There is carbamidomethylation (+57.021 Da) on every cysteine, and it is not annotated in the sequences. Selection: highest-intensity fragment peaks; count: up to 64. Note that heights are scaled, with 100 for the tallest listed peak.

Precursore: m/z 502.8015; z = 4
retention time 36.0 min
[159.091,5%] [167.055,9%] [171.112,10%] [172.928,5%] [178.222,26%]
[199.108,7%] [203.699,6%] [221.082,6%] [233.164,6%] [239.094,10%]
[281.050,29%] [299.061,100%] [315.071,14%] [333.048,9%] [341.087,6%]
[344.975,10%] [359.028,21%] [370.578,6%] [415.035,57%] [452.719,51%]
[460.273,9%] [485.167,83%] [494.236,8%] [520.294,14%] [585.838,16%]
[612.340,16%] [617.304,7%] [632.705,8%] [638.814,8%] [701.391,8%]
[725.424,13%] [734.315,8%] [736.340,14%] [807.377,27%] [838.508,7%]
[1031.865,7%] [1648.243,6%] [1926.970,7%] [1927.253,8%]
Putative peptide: IGHRIPGGPATLILHTVGAK
ID confidence: 60%
Ions assigned:
ion	m/z
b2+	171.112
y18++++	460.273
b11-H2O++	520.294
b12++	585.838
y6+	612.340
y7+	725.424
y8+	838.508

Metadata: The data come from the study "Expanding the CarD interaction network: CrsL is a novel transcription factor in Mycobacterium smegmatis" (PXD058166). The sample comes from Mycolicibacterium smegmatis. Recorded for this sample: material: cells; genotype: wild type (untagged); time: stationary phase (24 h); medium: Middlebrook 7H9 with 0.2% glycerol and 0.05% Tween 80; extract: anti-FLAG immunoprecipitation eluate. Peptides were generated by digestion with trypsin. Recorded with HCD fragmentation (instrument: Orbitrap Fusion Lumos).